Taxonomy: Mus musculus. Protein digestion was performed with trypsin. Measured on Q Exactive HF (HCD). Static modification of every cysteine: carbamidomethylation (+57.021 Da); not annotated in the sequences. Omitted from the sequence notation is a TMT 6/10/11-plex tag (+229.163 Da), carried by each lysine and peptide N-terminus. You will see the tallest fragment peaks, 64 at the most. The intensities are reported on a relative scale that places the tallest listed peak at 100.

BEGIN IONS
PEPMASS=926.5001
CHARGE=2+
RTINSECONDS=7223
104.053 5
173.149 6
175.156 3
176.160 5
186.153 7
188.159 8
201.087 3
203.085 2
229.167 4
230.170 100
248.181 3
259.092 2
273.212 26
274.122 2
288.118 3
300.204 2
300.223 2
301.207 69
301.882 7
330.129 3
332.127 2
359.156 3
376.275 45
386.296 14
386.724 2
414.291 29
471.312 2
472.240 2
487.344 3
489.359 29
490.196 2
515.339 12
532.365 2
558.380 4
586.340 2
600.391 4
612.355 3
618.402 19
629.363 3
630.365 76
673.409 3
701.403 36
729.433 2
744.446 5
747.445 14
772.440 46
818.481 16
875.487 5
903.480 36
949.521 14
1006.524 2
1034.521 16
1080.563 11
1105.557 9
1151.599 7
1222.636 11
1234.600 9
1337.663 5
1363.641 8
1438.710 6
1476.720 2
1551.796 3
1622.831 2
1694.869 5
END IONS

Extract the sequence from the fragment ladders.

Neutral precursor mass: 1850.986 Da, from m/z 926.5001 at charge 2+.

From the C-terminus, the y series, with water plus one proton (19.018) as its origin:
y1 376.275: +357.257 = K(+229.16)
y2 489.359: +113.084 = L/I
y3 618.402: +129.043 = E
y4 747.445: +129.043 = E
y5 818.481: +71.036 = A
y6 949.521: +131.040 = M
y7 1080.563: +131.042 = M
y8 1151.599: +71.036 = A
y9 1222.636: +71.037 = A
y10 1337.663: +115.027 = D
y11 1438.710: +101.047 = T
y12 1551.796: +113.086 = L/I
Subtract the last y ion from the whole peptide (MH+): 300.20 = A with the terminal +229.16

From a start of one proton (1.007), the b ions read from the N-terminal end:
b1 301.207: +300.200 = A with the terminal +229.16
b2 414.291: +113.084 = L/I
b3 515.339: +101.048 = T
b4 630.365: +115.026 = D
b5 701.403: +71.038 = A
b6 772.440: +71.037 = A
b7 903.480: +131.040 = M
b8 1034.521: +131.041 = M
b9 1105.557: +71.036 = A
b10 1234.600: +129.043 = E
b11 1363.641: +129.041 = E
b12 1476.720: +113.079 = L/I
(MH+ - H2O) less the final b ion: 357.26 = K(+229.16)

The matched peptide reads AITDAAMMAEELK and has a calculated mass of 1850.989 Da. The steps do not tell L from I, so the letters chosen there are not shown by the ladders.

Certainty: 99%
Assigned peaks: imm M 104.053, int(AE) 201.087, int(AM) 203.085, tag ion 230.170, int(EE) 259.092, a1 273.212, int(AAM) 274.122, int(TDA) 288.118, b1 301.207, int(AEE) 330.129, int(MAE) 332.127, int(TDAA) 359.156, y1 376.275, a2 386.296, b2 414.291, a3 487.344, y2 489.359, b3 515.339, y3-H2O 600.391, b4-H2O 612.355, y3 618.402, b4 630.365, a5 673.409, b5 701.403, y4-H2O 729.433, a6 744.446, y4 747.445, b6 772.440, y5 818.481, a7 875.487, b7 903.480, y6 949.521, a8 1006.524, b8 1034.521, y7 1080.563, b9 1105.557, y8 1151.599, y9 1222.636, b10 1234.600, y10 1337.663, b11 1363.641, y11 1438.710, b12 1476.720, y12 1551.796